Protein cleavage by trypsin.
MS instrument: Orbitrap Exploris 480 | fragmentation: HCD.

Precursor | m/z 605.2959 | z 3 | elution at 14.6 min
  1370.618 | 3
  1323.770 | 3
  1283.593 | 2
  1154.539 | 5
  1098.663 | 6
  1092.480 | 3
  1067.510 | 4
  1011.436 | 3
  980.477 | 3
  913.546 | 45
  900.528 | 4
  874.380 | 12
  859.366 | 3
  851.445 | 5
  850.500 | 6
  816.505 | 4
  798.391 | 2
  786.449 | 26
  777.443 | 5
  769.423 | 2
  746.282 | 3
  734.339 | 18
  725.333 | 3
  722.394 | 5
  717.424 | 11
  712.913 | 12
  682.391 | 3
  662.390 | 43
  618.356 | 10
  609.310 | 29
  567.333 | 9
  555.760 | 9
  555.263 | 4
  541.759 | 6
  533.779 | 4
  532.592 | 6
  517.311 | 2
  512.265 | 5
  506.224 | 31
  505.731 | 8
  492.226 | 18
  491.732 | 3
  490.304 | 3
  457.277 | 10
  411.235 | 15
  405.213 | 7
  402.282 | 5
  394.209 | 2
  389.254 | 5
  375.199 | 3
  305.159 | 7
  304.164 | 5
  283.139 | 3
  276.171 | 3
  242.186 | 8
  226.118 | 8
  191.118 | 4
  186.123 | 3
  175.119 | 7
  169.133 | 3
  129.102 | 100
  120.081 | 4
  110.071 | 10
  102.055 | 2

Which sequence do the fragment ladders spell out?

The precursor's neutral mass is 1812.866 Da, given m/z 605.2959 and charge 3+.

For the y series, read from the C-terminus and start from water plus a proton (19.018):
y1 175.119: +156.101 = R
y2 304.164: +129.045 = E
y3 375.199: +71.035 = A
y5 609.310: +234.111 = tentatively A + Y, or F + S, or H + P, order unknown
y6 722.394: +113.084 = L/I
y7 851.445: +129.051 = E
y8 980.477: +129.032 = E
y9 1067.510: +87.033 = S
y10 1154.539: +87.029 = S
y11 1283.593: +129.054 = E
y12 1370.618: +87.025 = S
Last y -> MH+ (whole peptide): 443.26 = a stretch that the mass alone does not identify

Putting the steps together: {443.26}SESSEEL{234.111}AER. This is not a full sequence. L stands for leucine or isoleucine, which have the same mass.

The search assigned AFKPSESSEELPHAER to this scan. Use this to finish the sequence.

- AFKP: calculated 443.253, observed 443.26
- PH: calculated 234.112, observed 234.111
The peptide's calculated mass is 1812.864 Da.

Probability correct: 99%
Annotation: [(175.119, "y1+"), (304.164, "y2+"), (375.199, "y3+"), (609.310, "y5+"), (305.159, "y5++"), (722.394, "y6+"), (851.445, "y7+"), (980.477, "y8+"), (1067.510, "y9+"), (1154.539, "y10+"), (1283.593, "y11+"), (1370.618, "y12+"), (734.339, "y13++"), (798.391, "y14++"), (532.592, "y14+++"), (1092.480, "b10+"), (725.333, "y13-H2O++"), (191.118, "a2+"), (102.055, "imm(E)"), (110.071, "imm(H)"), (120.081, "imm(F)")]
Probable co-eluting peptide: IKFTPQGKPVVTDVKR (3+), giving b2+ 242.186, b3+ 389.254, y3+ 402.282, b4+ 490.304, y4+ 517.311, y5+ 618.356, y6+ 717.424, b8+ 900.528, y8+ 913.546, y10+ 1098.663, y12+ 1323.770